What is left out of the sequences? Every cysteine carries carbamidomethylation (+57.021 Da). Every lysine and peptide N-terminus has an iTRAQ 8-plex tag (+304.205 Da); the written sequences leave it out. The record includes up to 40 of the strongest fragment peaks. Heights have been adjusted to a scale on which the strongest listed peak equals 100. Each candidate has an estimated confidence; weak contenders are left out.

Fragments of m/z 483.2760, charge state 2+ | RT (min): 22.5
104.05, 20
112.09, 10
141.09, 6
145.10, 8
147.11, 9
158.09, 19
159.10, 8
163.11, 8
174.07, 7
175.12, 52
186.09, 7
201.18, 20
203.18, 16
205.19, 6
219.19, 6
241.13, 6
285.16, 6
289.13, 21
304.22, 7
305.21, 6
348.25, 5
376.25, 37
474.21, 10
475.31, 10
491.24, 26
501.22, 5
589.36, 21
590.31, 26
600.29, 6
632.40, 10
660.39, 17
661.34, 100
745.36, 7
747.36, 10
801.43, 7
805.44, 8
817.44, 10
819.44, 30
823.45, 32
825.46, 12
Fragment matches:
175.12	y1
491.24	y5
590.31	y6
376.25	b1
475.31	b2
589.36	b4
660.39	b5
158.09	y1-17
289.13	y2-17
474.21	y5-17
348.25	a1
632.40	a5
186.09	internal GGA
285.16	internal VGGA
104.05	imm. M
112.09	imm. R-17
305.21	tag ion
Interpretation: AVGGAMR (prob. 98%)
Elemental formula: C33[13C]7H72N13[15N]O11S
Matched intensity: 47%
Order not shown by the fragments: none

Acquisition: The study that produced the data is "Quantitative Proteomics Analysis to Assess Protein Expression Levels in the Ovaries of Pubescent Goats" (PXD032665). Species of origin: Capra hircus. Conditions of this sample: strain: Anhui white goat; material: ovary; itraq mix: prepubertal and pubertal ovaries. Proteins were proteolysed with trypsin. Instrument used: Q Exactive HF.